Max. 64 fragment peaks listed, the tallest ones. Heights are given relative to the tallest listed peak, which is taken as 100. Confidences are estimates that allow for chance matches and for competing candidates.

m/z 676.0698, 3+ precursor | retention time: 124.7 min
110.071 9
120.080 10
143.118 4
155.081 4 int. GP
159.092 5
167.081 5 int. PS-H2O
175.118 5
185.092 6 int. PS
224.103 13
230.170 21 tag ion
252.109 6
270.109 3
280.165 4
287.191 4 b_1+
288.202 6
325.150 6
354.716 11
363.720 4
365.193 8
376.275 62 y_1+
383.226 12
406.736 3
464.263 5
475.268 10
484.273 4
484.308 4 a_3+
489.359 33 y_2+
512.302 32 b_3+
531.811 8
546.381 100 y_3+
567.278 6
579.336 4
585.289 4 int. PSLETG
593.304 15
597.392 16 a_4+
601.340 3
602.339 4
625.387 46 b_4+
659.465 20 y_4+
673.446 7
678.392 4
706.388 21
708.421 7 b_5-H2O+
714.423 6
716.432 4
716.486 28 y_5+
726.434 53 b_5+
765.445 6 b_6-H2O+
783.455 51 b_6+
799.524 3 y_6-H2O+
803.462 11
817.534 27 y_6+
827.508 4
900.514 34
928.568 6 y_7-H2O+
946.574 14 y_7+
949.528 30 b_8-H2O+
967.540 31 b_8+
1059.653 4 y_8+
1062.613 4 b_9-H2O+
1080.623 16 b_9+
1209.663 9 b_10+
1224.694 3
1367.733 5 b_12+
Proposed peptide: [+229.1629]-GPQITGPSLETGLGLK[+229.1629]
Confidence: 99%
Calculated monoisotopic mass: 2025.1876 Da; Intensity explained: 71%; Bond coverage: 13 of 15; Organism: Felis catus; Order not fixed by the main ion series: P2-Q3, P7-S8

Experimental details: In terms of species, the sample is from Felis catus. Sample details: material: kidney medulla. Peptides were produced with trypsin as the protease. Which instrument? Orbitrap Fusion Lumos.